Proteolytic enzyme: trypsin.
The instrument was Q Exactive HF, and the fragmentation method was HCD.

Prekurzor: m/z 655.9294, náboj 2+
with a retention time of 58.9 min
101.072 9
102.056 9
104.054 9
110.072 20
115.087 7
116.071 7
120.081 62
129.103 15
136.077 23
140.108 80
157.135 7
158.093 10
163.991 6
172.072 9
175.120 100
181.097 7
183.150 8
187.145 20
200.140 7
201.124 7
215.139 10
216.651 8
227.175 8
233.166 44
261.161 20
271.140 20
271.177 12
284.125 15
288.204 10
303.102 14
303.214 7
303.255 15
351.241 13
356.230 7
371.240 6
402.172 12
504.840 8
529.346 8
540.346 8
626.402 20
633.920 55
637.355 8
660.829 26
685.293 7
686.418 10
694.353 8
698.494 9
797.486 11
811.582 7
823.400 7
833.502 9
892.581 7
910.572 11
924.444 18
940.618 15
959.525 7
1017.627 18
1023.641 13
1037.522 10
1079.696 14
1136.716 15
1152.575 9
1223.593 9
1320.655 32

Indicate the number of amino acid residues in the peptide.
It contains 10 residues.

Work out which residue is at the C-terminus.
R = arginine.

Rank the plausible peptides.
TLREIK[Propionyl]ILLR
Confidence: 90%

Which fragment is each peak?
{"y1": 175.120, "a2": 187.145, "y7": 940.618, "y8-NH3": 1079.696, "y2-NH3": 271.177, "b6": 797.486, "b7": 910.572, "b2": 215.139, "y1-NH3": 158.093, "y2": 288.204, "immonium E": 102.056, "y5": 698.494, "y8-NH3 2+": 540.346, "y6": 811.582, "b3": 371.240}

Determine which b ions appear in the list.
b2, b3, b6 and b7.

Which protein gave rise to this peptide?
Mitogen-activated protein kinase 1 (MAPK1, P28482), residues 68 to 77.